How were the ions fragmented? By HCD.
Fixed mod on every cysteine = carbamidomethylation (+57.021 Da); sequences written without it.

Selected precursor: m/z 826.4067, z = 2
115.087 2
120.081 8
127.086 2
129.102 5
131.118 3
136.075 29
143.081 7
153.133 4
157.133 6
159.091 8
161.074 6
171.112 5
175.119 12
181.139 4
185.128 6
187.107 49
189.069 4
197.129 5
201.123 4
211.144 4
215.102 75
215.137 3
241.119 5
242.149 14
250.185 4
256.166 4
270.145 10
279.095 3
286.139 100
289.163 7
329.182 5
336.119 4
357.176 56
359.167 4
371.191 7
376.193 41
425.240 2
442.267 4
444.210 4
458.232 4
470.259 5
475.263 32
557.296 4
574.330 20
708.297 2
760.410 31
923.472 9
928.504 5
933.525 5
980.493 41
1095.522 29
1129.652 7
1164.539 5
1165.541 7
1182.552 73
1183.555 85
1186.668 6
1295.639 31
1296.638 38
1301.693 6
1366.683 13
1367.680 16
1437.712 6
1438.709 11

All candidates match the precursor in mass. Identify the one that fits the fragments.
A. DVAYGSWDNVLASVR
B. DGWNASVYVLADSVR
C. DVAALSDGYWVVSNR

C, sequence DVAALSDGYWVVSNR. Ion matches (b and y): 5 for A, 1 for B and 18 for C.

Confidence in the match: 99%
Fragment annotation: 175.119 [y1+], 289.163 [y2+], 376.193 [y3+], 475.263 [y4+], 574.330 [y5+], 760.410 [y6+], 923.472 [y7+], 980.493 [y8+], 1095.522 [y9+], 1182.552 [y10+], 1295.639 [y11+], 1366.683 [y12+], 1437.712 [y13+], 215.102 [b2+], 286.139 [b3+], 357.176 [b4+], 470.259 [b5+], 557.296 [b6+], 359.167 [y3-NH3+], 458.232 [y4-NH3+], 1164.539 [y10-H2O+], 187.107 [a2+], 329.182 [a4+], 442.267 [a5+], 115.087 [int. AA-CO], 143.081 [int. AA], 157.133 [int. AL-CO], 171.112 [int. VA], 185.128 [int. AL], 201.123 [int. LS], 242.149 [int. VAA], 256.166 [int. AAL], 336.119 [int. DGY], 136.075 [imm Y], 159.091 [imm W], 1165.541 [y10-H2O+ M+1], 1183.555 [y10+ M+1], 1296.638 [y11+ M+1], 1367.680 [y12+ M+1]